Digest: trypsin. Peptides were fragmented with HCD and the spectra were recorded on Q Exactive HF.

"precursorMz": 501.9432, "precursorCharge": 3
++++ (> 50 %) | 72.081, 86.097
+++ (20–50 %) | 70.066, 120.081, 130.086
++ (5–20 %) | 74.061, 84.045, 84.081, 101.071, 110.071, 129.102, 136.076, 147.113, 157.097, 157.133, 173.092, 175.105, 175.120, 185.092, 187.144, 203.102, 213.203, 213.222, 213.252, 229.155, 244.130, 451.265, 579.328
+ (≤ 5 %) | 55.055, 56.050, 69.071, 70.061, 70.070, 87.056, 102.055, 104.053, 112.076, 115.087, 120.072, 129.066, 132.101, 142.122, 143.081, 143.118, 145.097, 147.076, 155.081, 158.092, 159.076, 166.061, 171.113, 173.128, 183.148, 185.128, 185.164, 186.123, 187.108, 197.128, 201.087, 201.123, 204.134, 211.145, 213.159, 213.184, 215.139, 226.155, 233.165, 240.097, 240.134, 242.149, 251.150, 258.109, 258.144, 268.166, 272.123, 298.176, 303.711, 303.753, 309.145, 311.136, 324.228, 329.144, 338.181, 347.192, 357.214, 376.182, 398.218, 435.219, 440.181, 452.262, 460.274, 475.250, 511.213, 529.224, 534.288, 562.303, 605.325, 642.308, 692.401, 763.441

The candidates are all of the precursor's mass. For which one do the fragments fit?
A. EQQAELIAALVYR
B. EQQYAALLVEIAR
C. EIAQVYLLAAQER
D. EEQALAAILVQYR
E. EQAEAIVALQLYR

Choose E, EQAEAIVALQLYR.

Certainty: confident, 99%
Annotation:
86.10	imm L/I
72.08	imm V
84.05	imm E-H2O
175.12	y1
451.27	y3
136.08	imm Y
101.07	imm Q
579.33	y4
272.12	int(AEA)
338.18	y2
240.10	b2-H2O
102.06	a1
763.44	y6
642.31	b6
692.40	y5
511.21	b5-H2O
440.18	b4-H2O
329.14	b3
562.30	y4-NH3
311.14	b3-H2O
258.11	b2
529.22	b5
158.09	y1-NH3